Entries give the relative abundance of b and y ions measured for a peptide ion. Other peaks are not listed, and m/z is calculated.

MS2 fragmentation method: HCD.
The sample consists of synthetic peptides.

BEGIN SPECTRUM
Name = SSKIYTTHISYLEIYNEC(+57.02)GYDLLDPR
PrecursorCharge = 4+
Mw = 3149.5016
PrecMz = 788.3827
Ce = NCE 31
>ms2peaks
175.1190 0.094 (y1)
272.1717 1.000 (y2)
303.1663 0.027 (b3)
387.1987 0.068 (y3)
416.2504 0.026 (b4)
459.7376 0.025 (b8^2)
500.2827 0.057 (y4)
516.2797 0.018 (b9^2)
559.7957 0.029 (b10^2)
579.3137 0.023 (b5)
613.3668 0.076 (y5)
641.3273 0.053 (b11^2)
681.6738 0.039 (b17^3)
697.8694 0.021 (b12^2)
728.3937 0.171 (y6)
762.3907 0.368 (b13^2)
818.9327 0.209 (b14^2)
891.4570 0.075 (y7)
900.4644 0.063 (b15^2)
918.4680 0.031 (b8)
948.4785 0.143 (y8)
957.4858 0.048 (b16^2)
1022.0071 0.060 (b17^2)
1108.5092 0.086 (y9)
1523.7740 0.038 (b13)
END SPECTRUM

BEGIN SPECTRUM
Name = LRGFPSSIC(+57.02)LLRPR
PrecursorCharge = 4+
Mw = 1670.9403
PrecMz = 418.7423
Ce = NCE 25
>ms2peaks
164.1106 0.002 (b3^2)
175.1190 0.016 (y1)
214.6400 0.003 (y3^2)
237.6448 0.015 (b4^2)
270.1924 0.019 (b2)
271.1821 0.009 (y4^2)
272.1717 0.189 (y2)
286.1712 0.134 (b5^2)
309.8568 0.025 (y7^3)
327.2139 0.045 (b3)
327.7241 0.028 (y5^2)
329.6872 0.049 (b6^2)
338.8674 0.010 (y8^3)
373.2032 0.006 (b7^2)
400.2290 0.245 (y10^3)
407.7394 0.498 (y6^2)
428.2728 0.007 (y3)
464.2815 0.364 (y7^2)
467.5992 0.005 (b12^3)
474.2823 0.938 (b4)
507.7975 1.000 (y8^2)
520.2927 0.007 (y13^3)
541.3569 0.011 (y4)
551.3135 0.892 (y9^2)
599.8399 0.161 (y10^2)
654.4410 0.008 (y5)
658.3671 0.040 (b6)
745.3992 0.033 (b7)
814.4716 0.010 (y6)
858.4832 0.004 (b8)
END SPECTRUM

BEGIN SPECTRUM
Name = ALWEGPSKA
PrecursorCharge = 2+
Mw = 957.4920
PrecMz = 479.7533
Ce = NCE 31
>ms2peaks
185.1284 0.202 (b2)
218.1499 0.139 (y2)
305.1819 0.040 (y3)
371.2078 0.091 (b3)
387.6927 0.108 (y7^2)
402.2347 0.228 (y4)
459.2562 1.000 (y5)
500.2504 0.062 (b4)
588.2988 0.541 (y6)
774.3781 0.950 (y7)
887.4622 0.054 (y8)
END SPECTRUM